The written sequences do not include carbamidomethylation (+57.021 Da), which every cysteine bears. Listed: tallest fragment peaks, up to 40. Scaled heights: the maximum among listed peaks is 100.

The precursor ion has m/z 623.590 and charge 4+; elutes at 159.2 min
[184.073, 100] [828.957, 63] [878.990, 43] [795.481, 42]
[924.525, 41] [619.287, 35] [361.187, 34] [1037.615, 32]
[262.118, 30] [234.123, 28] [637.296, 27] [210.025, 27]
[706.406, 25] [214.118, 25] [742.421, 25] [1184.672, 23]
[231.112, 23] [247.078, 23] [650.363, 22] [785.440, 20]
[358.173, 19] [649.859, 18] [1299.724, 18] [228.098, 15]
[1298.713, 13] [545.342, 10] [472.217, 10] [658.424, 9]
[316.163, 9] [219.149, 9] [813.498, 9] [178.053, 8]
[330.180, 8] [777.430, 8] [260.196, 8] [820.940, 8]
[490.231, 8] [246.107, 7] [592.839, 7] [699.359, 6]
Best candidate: EFVNFVVSSALNFIEHLREIK (0.99)
Modified residues: none
Formula: C116H179N29O32
Matched intensity: 66%
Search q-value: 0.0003
Protein match: Apolipoprotein B-100 isoform X1 (apobb.1, A0A1S3M8X5)
Position in protein: 2335-2355
Species: Salmo salar
Assigned peaks:
[184.073, 100](?) [828.957, 63](y14++) [878.990, 43](?) [795.481, 42](y6)
[924.525, 41](y7) [619.287, 35](b5-H2O) [361.187, 34](internal FVN) [1037.615, 32](y8)
[262.118, 30](internal NF) [234.123, 28](internal NF-CO) [637.296, 27](b5) [210.025, 27](?)
[706.406, 25](y11++) [214.118, 25](internal VN) [742.421, 25](?) [1184.672, 23](y9)
[231.112, 23](?) [247.078, 23](?) [650.363, 22](y10++ iso1) [785.440, 20](y13++)
[358.173, 19](b3-H2O) [649.859, 18](y10++) [1299.724, 18](y10 iso1) [228.098, 15](internal SSA-H2O)
[1298.713, 13](y10) [545.342, 10](y4) [472.217, 10](b4-H2O) [658.424, 9](y5)
[316.163, 9](?) [219.149, 9](?) [813.498, 9](?) [178.053, 8](?)
[330.180, 8](?) [777.430, 8](?) [260.196, 8](y2) [820.940, 8](?)
[490.231, 8](b4) [246.107, 7](internal SSA) [592.839, 7](y9++) [699.359, 6](?)

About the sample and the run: Sample from Salmo salar. Sample details: material: blood plasma. The protease here was trypsin. What were the spectra measured on? Q Exactive.